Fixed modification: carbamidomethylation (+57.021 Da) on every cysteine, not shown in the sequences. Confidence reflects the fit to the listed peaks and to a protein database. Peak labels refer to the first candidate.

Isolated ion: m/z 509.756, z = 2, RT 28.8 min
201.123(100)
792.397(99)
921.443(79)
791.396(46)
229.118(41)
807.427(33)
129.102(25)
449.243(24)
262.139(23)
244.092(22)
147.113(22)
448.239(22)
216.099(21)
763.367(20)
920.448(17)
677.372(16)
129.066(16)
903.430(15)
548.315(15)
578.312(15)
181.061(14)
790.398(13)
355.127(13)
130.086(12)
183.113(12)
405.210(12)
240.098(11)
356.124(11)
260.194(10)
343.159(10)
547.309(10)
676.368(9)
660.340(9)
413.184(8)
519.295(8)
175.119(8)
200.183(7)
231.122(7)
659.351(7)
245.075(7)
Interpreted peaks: y1 +K at 147.11; y2 +D at 262.14; y4 +SV at 448.24; y5 +V at 547.31; y7 +DQ at 790.40; b2 +VE at 229.12; y1-H2O at 129.10; y1-NH3 at 130.09; a2 at 201.12; int. DQV at 343.16
Rank 1: VEDQVSVDK, 0.99
PTMs: none | Chemical formula: C42H71N11O18 | Cleavages seen: 5 of 8 | Residues the ladder does not order: V1-E2, D3-Q4, S6-V7

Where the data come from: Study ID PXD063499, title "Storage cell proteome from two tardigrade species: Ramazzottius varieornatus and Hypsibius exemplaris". The study covers Ramazzottius varieornatus and Hypsibius exemplaris. Conditions of this sample: material: storage cells; treatment: starved 48 h. The peptides come from proteins digested with trypsin. Instrument = Orbitrap Exploris 480; fragmentation = HCD.